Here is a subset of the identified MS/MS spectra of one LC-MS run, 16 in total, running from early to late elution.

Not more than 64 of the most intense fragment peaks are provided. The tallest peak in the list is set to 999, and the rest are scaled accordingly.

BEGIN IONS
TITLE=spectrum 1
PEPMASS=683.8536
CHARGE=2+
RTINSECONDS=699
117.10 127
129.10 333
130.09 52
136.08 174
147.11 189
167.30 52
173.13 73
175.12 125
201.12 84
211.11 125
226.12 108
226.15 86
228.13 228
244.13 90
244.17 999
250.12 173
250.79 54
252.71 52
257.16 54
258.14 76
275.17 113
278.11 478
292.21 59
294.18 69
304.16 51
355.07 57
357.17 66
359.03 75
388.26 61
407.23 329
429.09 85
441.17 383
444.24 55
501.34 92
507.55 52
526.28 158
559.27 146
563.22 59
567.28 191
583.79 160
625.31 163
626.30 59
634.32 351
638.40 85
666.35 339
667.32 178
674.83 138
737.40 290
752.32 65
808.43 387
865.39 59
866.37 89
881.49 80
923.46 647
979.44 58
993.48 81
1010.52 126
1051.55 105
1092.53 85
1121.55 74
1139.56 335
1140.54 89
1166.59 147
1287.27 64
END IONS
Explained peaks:
mz,ion
147.11,y1
275.17,y2
388.26,y3
501.34,y4
638.40,y5
881.49,y7
1010.52,y8
1139.56,y9
634.32,y10++
228.13,b2
357.17,b3
866.37,b7
979.44,b8
1092.53,b9
129.10,y1-H2O
130.09,y1-NH3
257.16,y2-H2O
258.14,y2-NH3
1121.55,y9-H2O
625.31,y10-H2O++
211.11,b2-NH3
Peptide call: VQEENEHLIQK 99%
Modified residues: none | Elemental formula: C58H95N17O21 | Cleavages seen: 9 of 10
Looks chimeric with: VTDKDAAVYTQR [z=2] - y1 175.12, b2 201.12, b4 444.24, b5 559.27, y4 567.28, y5 666.35, y7 808.43, y8 923.46, y9 1051.55

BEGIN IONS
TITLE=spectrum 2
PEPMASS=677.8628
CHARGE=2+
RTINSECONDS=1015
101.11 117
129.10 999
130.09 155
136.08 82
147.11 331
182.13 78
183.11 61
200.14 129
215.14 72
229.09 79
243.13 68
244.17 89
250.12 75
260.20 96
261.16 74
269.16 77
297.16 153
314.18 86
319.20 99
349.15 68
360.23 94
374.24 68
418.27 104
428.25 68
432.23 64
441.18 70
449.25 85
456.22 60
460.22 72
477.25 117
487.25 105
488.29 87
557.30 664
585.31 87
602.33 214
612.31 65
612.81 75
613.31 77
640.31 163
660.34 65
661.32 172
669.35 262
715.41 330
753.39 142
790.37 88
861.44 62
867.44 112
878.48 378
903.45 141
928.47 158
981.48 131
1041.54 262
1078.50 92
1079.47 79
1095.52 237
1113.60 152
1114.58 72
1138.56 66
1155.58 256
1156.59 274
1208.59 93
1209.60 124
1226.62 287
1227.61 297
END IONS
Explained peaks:
mz,ion
147.11,y1
260.20,y2
374.24,y3
488.29,y4
602.33,y5
715.41,y6
878.48,y7
1041.54,y8
1155.58,y9
1226.62,y10
200.14,b2
314.18,b3
477.25,b4
640.31,b5
753.39,b6
867.44,b7
981.48,b8
1095.52,b9
129.10,y1-H2O
130.09,y1-NH3
861.44,y7-NH3
1138.56,y9-NH3
1209.60,y10-NH3
182.13,b2-H2O
183.11,b2-NH3
297.16,b3-NH3
460.22,b4-NH3
1078.50,b9-NH3
101.11,a1
449.25,a4
612.31,a5
669.35,p-NH3++
229.09,internal-NN
349.15,internal-ANY
441.18,internal-NYY
456.22,internal-LNNN
136.08,imm Y
1156.59,y9 13C
1227.61,y10 13C
Peptide call: KANYYLNNNIK 99%
Modified residues: none | Elemental formula: C61H95N17O18 | Cleavages seen: 10 of 10

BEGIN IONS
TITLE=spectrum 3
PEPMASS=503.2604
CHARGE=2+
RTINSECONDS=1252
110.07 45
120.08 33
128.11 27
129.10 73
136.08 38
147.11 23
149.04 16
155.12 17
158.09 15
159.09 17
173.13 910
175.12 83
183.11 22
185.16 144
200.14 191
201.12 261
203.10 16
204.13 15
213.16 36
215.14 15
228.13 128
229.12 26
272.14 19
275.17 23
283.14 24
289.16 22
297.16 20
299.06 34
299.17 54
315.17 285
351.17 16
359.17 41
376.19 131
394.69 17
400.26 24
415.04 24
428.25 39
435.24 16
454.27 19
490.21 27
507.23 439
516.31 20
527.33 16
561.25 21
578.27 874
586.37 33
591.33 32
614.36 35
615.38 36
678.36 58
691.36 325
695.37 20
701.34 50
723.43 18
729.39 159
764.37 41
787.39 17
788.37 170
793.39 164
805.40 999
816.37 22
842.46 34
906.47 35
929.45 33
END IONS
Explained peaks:
mz,ion
175.12,y1
289.16,y2
376.19,y3
507.23,y4
578.27,y5
691.36,y6
805.40,y7
201.12,b2
315.17,b3
428.25,b4
158.09,y1-NH3
272.14,y2-NH3
359.17,y3-NH3
490.21,y4-NH3
561.25,y5-NH3
787.39,y7-H2O
788.37,y7-NH3
394.69,y7-NH3++
183.11,b2-H2O
297.16,b3-H2O
173.13,a2
400.26,a4
200.14,internal-IN-CO
228.13,internal-IN
299.17,internal-NLA
Peptide call: SINLAMSNR 99%
Modified residues: none | Elemental formula: C40H72N14O14S | Cleavages seen: 7 of 8

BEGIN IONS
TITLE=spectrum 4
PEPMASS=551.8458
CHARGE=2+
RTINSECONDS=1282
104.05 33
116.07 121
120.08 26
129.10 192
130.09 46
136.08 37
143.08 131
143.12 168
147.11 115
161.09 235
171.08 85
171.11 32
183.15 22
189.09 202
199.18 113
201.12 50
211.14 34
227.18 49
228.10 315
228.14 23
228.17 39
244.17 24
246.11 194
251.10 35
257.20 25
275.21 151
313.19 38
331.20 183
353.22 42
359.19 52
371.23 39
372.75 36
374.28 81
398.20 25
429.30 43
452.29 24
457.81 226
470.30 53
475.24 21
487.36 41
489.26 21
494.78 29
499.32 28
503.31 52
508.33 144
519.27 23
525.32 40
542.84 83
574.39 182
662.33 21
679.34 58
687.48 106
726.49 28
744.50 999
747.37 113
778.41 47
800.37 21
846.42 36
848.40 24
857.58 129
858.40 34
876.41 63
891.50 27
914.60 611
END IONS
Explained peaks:
mz,ion
147.11,y1
275.21,y2
374.28,y3
487.36,y4
574.39,y5
687.48,y6
744.50,y7
372.75,y7++
857.58,y8
429.30,y8++
914.60,y9
457.81,y9++
508.33,y10++
189.09,b2
246.11,b3
359.19,b4
129.10,y1-H2O
130.09,y1-NH3
257.20,y2-H2O
726.49,y7-H2O
499.32,y10-H2O++
171.08,b2-H2O
228.10,b3-H2O
398.20,b5-H2O
161.09,a2
331.20,a4
542.84,p-H2O++
143.12,internal-GI-CO
171.11,internal-GI
201.12,internal-LS
228.14,internal-GIG
228.17,internal-VK
371.23,internal-IGLS
Peptide call: STGIGLSIVKK 99%
Modified residues: none | Elemental formula: C49H91N13O15 | Cleavages seen: 10 of 10

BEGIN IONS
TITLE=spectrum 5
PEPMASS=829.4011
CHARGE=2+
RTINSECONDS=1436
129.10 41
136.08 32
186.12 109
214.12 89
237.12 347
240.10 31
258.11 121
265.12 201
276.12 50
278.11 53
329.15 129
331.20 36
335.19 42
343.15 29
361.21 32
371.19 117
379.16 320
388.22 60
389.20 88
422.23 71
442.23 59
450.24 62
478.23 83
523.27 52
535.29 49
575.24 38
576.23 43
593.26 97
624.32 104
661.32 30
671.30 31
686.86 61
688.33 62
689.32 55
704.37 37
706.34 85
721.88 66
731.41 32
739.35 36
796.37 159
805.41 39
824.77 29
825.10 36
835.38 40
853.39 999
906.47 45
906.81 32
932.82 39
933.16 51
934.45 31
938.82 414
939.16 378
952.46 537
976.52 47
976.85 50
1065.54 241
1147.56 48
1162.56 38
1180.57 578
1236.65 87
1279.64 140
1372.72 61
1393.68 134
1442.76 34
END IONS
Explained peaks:
mz,ion
335.19,y3
422.23,y4
523.27,y5
624.32,y6
739.35,y7
796.37,y8
853.39,y9
952.46,y10
1065.54,y11
1180.57,y12
1279.64,y13
1393.68,y14
265.12,b2
379.16,b3
478.23,b4
593.26,b5
706.34,b6
805.41,b7
129.10,y1-H2O
835.38,y9-H2O
934.45,y10-H2O
1162.56,y12-H2O
575.24,b5-H2O
576.23,b5-NH3
688.33,b6-H2O
689.32,b6-NH3
237.12,a2
450.24,a4
186.12,internal-NV-CO
214.12,internal-NV
278.11,internal-YN
329.15,internal-NVD
442.23,internal-NVDL
136.08,imm Y
Peptide call: TYNVDLVGGDTTSSTK 99%
Modified residues: none | Elemental formula: C69H112N18O29 | Cleavages seen: 12 of 15
Looks chimeric with: SSTIIPSGTPVHRPNGQTLPKGEETPVFGPSK [z=4] - b3 276.12, y3 331.20, y4 388.22, b4 389.20, y5 535.29, y7 731.41, y11 1147.56, y13 1372.72

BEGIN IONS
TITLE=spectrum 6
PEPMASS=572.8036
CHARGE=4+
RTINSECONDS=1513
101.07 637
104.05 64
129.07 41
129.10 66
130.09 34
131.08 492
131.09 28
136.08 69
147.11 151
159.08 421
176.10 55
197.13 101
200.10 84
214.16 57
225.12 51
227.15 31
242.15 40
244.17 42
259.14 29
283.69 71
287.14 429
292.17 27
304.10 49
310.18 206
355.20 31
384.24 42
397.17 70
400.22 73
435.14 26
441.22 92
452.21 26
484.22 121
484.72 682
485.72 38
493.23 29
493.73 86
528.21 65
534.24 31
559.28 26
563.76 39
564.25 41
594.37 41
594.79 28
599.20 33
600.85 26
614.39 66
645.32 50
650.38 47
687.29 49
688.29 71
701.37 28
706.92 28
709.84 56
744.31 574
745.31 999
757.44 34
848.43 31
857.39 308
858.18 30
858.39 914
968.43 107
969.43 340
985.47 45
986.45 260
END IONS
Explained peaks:
mz,ion
147.11,y1
244.17,y2
559.28,y10++
594.79,y11++
645.32,y12++
709.84,y13++
384.24,b3
594.37,b5
757.44,b6
129.10,y1-H2O
130.09,y1-NH3
355.20,y3-H2O
242.15,y4-H2O++
104.05,imm M
136.08,imm Y
Peptide call: LRNPIYLETAAYGHMGKEPK 90%
Modified residues: none | Elemental formula: C103H162N28O29S | Cleavages seen: 9 of 19
Looks chimeric with: SAQLGDMMYK [z=2] - b2 159.08, b3 287.14, y2 310.18, b4 400.22, y3 441.22, y5 687.29, y6 744.31, y7 857.39

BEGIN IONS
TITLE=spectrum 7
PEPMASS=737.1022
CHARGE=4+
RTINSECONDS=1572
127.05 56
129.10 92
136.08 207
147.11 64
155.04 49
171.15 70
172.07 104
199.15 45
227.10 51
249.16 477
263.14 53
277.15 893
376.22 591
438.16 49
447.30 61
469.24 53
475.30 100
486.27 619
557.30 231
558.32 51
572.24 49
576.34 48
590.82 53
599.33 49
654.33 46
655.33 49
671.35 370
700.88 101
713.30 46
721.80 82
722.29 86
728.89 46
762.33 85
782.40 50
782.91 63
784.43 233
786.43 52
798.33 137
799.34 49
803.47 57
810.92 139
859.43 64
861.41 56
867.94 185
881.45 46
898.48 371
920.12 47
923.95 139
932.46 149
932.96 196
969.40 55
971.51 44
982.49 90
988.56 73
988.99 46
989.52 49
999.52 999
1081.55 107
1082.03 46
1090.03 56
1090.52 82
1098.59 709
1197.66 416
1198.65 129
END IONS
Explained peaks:
mz,ion
147.11,y1
700.88,y11++
782.40,y12++
810.92,y13++
867.94,y14++
932.46,y15++
988.99,y16++
1090.03,y18++
172.07,b2
969.40,b10
129.10,y1-H2O
859.43,y14-NH3++
923.95,y15-NH3++
155.04,b2-NH3
438.16,b5-NH3
136.08,imm Y
782.91,y12++ 13C
932.96,y15++ 13C
Peptide call: GNPEGPSQSDIENGYTNEFYTKEIKK 90%
Modified residues: none | Elemental formula: C128H193N33O47 | Cleavages seen: 9 of 25
Looks chimeric with: LYVVTNLNAPNQK [z=2] - b2 277.15, b3 376.22, b4 475.30, y4 486.27, y5 557.30, b5 576.34, y6 671.35, y7 784.43, b7 803.47, y8 898.48, y9 999.52, y10 1098.59, y11 1197.66

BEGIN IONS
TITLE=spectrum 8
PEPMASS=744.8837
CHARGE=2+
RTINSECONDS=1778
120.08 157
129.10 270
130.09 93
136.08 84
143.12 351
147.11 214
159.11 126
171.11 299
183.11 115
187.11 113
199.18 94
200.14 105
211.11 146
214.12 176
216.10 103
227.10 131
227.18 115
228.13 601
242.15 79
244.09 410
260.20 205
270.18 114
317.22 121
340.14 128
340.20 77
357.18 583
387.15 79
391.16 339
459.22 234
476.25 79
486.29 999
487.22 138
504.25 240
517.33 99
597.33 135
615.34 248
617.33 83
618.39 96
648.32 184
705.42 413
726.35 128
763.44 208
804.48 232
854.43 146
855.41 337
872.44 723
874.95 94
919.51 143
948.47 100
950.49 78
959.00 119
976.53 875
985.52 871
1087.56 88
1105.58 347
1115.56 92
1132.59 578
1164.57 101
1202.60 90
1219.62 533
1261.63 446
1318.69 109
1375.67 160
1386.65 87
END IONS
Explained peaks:
mz,ion
147.11,y1
260.20,y2
486.29,y4
615.34,y5
872.44,y7
985.52,y8
1132.59,y9
1261.63,y10
1375.67,y11
228.13,b2
357.18,b3
504.25,b4
617.33,b5
129.10,y1-H2O
130.09,y1-NH3
854.43,y7-H2O
855.41,y7-NH3
1115.56,y9-NH3
211.11,b2-NH3
487.22,b4-NH3
200.14,a2
476.25,a4
216.10,internal-NE-CO
227.10,internal-EP
242.15,internal-LQ
244.09,internal-NE
387.15,internal-QEE
391.16,internal-NEF
120.08,imm F
Peptide call: INEFLQEEPEIK 99%
Modified residues: none | Elemental formula: C67H105N15O23 | Cleavages seen: 9 of 11
Looks chimeric with: GIVNEGDVSTSLGLK [z=2] - b2 171.11, b3 270.18, y3 317.22, y5 517.33, y7 705.42, y8 804.48, y9 919.51, y10 976.53, y11 1105.58, y12 1219.62, y13 1318.69

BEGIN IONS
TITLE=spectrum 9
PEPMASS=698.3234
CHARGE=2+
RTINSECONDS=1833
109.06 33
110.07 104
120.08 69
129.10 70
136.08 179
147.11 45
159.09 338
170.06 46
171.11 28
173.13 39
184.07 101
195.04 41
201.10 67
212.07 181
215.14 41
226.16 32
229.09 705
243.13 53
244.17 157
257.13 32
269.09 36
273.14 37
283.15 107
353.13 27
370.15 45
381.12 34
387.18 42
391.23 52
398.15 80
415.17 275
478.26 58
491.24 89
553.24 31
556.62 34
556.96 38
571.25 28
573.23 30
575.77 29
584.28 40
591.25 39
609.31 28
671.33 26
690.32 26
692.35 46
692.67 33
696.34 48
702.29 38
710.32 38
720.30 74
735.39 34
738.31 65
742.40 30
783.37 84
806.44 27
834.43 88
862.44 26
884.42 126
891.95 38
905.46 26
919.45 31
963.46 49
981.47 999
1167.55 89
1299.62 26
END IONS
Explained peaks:
mz,ion
147.11,y1
244.17,y2
391.23,y3
478.26,y4
609.31,y5
696.34,y6
783.37,y7
884.42,y8
981.47,y9
491.24,y9++
1167.55,y10
584.28,y10++
229.09,b2
415.17,b3
129.10,y1-H2O
226.16,y2-H2O
963.46,y9-H2O
575.77,y10-NH3++
212.07,b2-NH3
398.15,b3-NH3
201.10,a2
387.18,a3
591.25,internal-PTSSMS
120.08,imm F
159.09,imm W
Peptide call: NNWPTSSMSFPK 99%
Modified residues: none | Elemental formula: C62H90N16O19S | Cleavages seen: 10 of 11

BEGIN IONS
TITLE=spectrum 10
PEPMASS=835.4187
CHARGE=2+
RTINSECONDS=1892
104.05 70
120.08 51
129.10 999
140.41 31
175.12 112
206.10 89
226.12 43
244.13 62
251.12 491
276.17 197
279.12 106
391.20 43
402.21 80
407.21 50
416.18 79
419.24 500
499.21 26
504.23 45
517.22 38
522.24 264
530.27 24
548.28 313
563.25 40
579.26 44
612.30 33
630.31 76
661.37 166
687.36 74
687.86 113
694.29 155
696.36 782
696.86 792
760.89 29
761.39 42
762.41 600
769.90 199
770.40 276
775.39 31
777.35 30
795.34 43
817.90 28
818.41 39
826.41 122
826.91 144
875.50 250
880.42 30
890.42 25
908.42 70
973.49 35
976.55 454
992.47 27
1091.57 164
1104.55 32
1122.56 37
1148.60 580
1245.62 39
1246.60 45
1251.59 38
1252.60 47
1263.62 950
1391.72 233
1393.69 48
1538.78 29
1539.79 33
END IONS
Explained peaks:
mz,ion
175.12,y1
419.24,y3
548.28,y4
661.37,y5
762.41,y6
875.50,y7
976.55,y8
1091.57,y9
1148.60,y10
1263.62,y11
1391.72,y12
696.36,y12++
1538.78,y13
769.90,y13++
279.12,b2
407.21,b3
522.24,b4
579.26,b5
694.29,b6
795.34,b7
908.42,b8
1251.59,b11
402.21,y3-NH3
530.27,y4-H2O
1245.62,y11-H2O
1246.60,y11-NH3
687.36,y12-H2O++
687.86,y12-NH3++
760.89,y13-H2O++
761.39,y13-NH3++
504.23,b4-H2O
1104.55,b10-H2O
251.12,a2
880.42,a8
826.41,p-H2O++
244.13,internal-KD
276.17,internal-FK
391.20,internal-FKD
416.18,internal-KDGD
104.05,imm M
120.08,imm F
696.86,y12++ 13C
770.40,y13++ 13C
826.91,p-H2O++ 13C
1252.60,b11 13C
1539.79,y13 13C
Peptide call: MFKDGDTITIEPFR 99%
Modified residues: none | Elemental formula: C75H116N18O23S | Cleavages seen: 12 of 13

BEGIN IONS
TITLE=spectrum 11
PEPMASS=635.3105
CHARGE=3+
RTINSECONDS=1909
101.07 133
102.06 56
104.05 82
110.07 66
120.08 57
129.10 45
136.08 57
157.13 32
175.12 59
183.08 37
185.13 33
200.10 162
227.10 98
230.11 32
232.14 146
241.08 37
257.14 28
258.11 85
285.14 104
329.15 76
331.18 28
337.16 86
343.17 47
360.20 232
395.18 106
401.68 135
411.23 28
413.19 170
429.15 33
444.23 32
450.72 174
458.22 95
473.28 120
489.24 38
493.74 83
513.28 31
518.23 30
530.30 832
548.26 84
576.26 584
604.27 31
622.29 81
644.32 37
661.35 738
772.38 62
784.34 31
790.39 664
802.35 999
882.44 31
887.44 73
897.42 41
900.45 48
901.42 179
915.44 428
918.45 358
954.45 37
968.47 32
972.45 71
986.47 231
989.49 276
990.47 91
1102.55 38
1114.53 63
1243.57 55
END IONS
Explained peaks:
mz,ion
175.12,y1
232.14,y2
360.20,y3
473.28,y4
530.30,y5
661.35,y6
331.18,y6++
790.39,y7
918.45,y8
989.49,y9
285.14,b2
413.19,b3
576.26,b4
337.16,b5++
802.35,b6
401.68,b6++
915.44,b7
458.22,b7++
986.47,b8
493.74,b8++
1114.53,b9
1243.57,b10
622.29,b10++
343.17,y3-NH3
513.28,y5-NH3
644.32,y6-NH3
772.38,y7-H2O
901.42,y8-NH3
450.72,y8-H2O++
972.45,y9-NH3
395.18,b3-H2O
784.34,b6-H2O
897.42,b7-H2O
968.47,b8-H2O
257.14,a2
548.26,a4
887.44,a7
157.13,internal-IA-CO
185.13,internal-IA
200.10,internal-AQ
227.10,internal-PE
230.11,internal-QE-CO
258.11,internal-QE
329.15,internal-AQE
411.23,internal-PEIA
518.23,internal-QYPE
101.07,imm Q
102.06,imm E
104.05,imm M
110.07,imm H
120.08,imm F
136.08,imm Y
Peptide call: HFQYPEIAQEMGIQGR 99%
Modified residues: none | Elemental formula: C84H126N24O25S | Cleavages seen: 14 of 15

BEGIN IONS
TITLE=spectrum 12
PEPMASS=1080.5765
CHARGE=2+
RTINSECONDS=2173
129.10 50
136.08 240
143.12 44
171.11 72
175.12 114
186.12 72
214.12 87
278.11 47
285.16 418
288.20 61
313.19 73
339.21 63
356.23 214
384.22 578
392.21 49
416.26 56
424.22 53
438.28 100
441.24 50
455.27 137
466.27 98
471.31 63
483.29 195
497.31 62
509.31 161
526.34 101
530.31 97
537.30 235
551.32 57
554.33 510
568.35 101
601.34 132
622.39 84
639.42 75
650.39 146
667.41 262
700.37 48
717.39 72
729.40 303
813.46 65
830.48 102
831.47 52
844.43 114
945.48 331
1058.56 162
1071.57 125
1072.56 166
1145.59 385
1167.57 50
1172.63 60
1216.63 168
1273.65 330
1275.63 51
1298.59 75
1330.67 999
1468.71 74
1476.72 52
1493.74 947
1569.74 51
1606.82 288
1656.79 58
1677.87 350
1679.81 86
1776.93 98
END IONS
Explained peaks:
mz,ion
175.12,y1
288.20,y2
416.26,y3
530.31,y4
601.34,y5
729.40,y6
844.43,y7
945.48,y8
1058.56,y9
1145.59,y10
1216.63,y11
1273.65,y12
1330.67,y13
1493.74,y14
1606.82,y15
1677.87,y16
1776.93,y17
171.11,b2
285.16,b3
384.22,b4
483.29,b5
554.33,b6
667.41,b7
830.48,b8
1476.72,y14-NH3
466.27,b5-NH3
537.30,b6-NH3
650.39,b7-NH3
143.12,a2
356.23,a4
526.34,a6
639.42,a7
1071.57,p-H2O++
186.12,internal-NV-CO
214.12,internal-NV
278.11,internal-YGG
313.19,internal-NVV
136.08,imm Y
Peptide call: GLNVVAIYGGASITDQANQIR 99%
Modified residues: none | Elemental formula: C93H154N28O31 | Cleavages seen: 19 of 20
Looks chimeric with: YGATLSTGLMDNGFAATVSASK [z=2] - y4 392.21, y12 1167.57, y15 1468.71, y17 1656.79

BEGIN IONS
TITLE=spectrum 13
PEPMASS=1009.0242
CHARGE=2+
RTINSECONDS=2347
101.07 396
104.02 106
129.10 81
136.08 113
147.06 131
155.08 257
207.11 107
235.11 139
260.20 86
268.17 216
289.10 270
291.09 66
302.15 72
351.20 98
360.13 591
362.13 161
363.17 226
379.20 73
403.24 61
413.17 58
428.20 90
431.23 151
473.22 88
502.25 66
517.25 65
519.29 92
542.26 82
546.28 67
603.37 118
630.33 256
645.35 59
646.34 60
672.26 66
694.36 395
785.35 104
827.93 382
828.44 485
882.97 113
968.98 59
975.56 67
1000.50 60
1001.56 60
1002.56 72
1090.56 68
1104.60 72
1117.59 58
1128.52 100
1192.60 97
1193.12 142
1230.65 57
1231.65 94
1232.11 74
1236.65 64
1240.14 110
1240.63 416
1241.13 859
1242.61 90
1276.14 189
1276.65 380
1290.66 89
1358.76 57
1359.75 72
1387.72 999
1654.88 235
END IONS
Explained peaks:
mz,ion
260.20,y2
603.37,y5
975.56,y8
1104.60,y9
1290.66,y11
1387.72,y12
694.36,y12++
1654.88,y15
827.93,y15++
235.11,b2
363.17,b3
517.25,b5
630.33,b6
129.10,y1-H2O
882.97,y16-H2O++
207.11,a2
268.17,internal-PGL
413.17,internal-PGEE
101.07,imm Q
136.08,imm Y
828.44,y15++ 13C
Peptide call: YAQPGLPGEEMQITLELK 99%
Modified residues: none | Elemental formula: C90H145N21O29S | Cleavages seen: 9 of 17

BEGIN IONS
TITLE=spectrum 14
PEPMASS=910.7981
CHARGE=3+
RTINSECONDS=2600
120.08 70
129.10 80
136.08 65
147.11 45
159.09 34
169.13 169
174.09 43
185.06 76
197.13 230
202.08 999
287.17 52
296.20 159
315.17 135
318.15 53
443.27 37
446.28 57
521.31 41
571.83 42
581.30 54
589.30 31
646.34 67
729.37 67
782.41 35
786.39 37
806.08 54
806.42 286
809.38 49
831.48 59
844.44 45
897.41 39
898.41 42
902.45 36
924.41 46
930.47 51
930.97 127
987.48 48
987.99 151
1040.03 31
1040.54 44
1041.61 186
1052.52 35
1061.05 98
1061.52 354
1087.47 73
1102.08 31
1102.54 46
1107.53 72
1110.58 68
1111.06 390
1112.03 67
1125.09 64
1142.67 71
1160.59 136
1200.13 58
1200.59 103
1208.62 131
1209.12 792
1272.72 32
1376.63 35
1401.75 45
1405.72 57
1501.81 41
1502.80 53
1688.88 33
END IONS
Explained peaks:
mz,ion
147.11,y1
446.28,y3
831.48,y7
1041.61,y9
521.31,y9++
1142.67,y10
571.83,y10++
1501.81,y13
844.44,y14++
930.47,y16++
987.48,y17++
1208.62,y21++
806.08,y21+++
202.08,b2
315.17,b3
129.10,y1-H2O
1052.52,y18-NH3++
185.06,b2-NH3
174.09,a2
287.17,a3
296.20,internal-PVV
443.27,internal-PVVF
120.08,imm F
159.09,imm W
1502.80,y13 13C
Peptide call: SNIPVVFNGDWTEETPLGKAEWIK 90%
Modified residues: none | Elemental formula: C126H188N30O38 | Cleavages seen: 11 of 23

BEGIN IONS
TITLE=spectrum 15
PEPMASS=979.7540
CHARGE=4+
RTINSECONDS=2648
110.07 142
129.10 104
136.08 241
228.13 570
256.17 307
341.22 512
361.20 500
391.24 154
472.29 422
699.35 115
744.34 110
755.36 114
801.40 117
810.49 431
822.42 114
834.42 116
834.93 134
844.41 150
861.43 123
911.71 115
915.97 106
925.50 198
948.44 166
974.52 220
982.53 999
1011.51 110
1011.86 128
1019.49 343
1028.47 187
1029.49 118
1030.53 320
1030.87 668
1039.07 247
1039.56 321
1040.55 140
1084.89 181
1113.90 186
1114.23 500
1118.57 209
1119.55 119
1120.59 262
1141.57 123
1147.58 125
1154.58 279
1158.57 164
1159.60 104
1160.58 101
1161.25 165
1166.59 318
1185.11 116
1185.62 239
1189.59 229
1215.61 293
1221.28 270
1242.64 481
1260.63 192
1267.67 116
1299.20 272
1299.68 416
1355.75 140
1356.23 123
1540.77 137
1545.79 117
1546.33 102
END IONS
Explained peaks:
mz,ion
361.20,y2
834.42,y7
948.44,y8
1019.49,y9
1118.57,y10
1189.59,y11
1260.63,y12
699.35,y13++
822.42,y15++
1011.51,y28+++
1030.53,y29+++
1084.89,y30+++
1166.59,y33+++
256.17,b3
1113.90,b33+++
1147.58,b34+++
1242.64,y12-H2O
1299.20,y23-H2O++
1299.68,y23-NH3++
129.10,a2
110.07,imm H
136.08,imm Y
1030.87,y29+++ 13C
1114.23,b33+++ 13C
Peptide call: VGVYGTSYGGTTSATLLLRYPDVFHAAVANSAVTDWR 90%
Modified residues: none | Elemental formula: C177H267N47O54 | Cleavages seen: 16 of 36

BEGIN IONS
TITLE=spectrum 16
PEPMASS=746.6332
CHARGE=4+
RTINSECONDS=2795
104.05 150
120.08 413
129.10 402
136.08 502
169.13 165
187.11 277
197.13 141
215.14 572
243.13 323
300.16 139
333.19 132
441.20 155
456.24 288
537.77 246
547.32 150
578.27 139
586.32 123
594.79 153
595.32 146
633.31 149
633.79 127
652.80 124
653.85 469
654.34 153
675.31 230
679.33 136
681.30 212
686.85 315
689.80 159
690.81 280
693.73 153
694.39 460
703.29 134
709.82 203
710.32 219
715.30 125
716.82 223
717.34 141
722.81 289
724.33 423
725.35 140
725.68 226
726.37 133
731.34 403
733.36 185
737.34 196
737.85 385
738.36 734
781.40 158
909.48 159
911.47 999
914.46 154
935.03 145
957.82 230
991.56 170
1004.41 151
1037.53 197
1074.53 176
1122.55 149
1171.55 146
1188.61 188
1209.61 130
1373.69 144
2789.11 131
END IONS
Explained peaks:
mz,ion
586.32,y5
911.47,y8
456.24,y8++
1074.53,y9
537.77,y9++
594.79,y10++
686.85,y12++
914.46,y24+++
243.13,b2
300.16,b3
1122.55,b10
1171.55,y10-NH3
215.14,a2
120.08,imm F
136.08,imm Y
Peptide call: IEGFEAFKEALNYVALNYPNNPEGKR 90%
Modified residues: none | Elemental formula: C136H203N35O41 | Cleavages seen: 8 of 25

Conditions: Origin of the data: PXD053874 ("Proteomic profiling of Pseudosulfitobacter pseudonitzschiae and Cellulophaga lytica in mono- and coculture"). Species in the dataset: Cellulophaga lytica and Pseudosulfitobacter pseudonitzschiae. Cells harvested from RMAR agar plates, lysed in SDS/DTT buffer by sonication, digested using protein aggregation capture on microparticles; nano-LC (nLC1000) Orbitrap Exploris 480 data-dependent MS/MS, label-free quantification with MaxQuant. The sample: material: cells from agar colonies; medium: RMAR agar (1.2% agar). The digest was prepared with trypsin. Measured on Orbitrap Exploris 480 (HCD).